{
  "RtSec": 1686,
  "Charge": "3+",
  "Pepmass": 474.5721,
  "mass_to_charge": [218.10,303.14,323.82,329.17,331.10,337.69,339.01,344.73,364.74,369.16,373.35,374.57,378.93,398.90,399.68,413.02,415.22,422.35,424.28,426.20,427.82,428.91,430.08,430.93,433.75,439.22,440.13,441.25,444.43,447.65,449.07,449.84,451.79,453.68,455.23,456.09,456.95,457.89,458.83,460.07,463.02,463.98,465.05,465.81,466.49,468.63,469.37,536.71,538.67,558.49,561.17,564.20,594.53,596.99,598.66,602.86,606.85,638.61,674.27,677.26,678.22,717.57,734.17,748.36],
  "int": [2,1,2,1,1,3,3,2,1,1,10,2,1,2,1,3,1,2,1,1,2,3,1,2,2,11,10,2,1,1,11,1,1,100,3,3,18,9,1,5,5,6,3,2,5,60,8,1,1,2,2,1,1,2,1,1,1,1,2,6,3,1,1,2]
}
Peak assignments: -
Suggested sequence: no confident match
Precursor neutral mass: 1420.694 Da

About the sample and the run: The enzyme used for digestion was trypsin. The experiment used CID for fragmentation. Expect fragment mass errors of up to 0.5 m/z.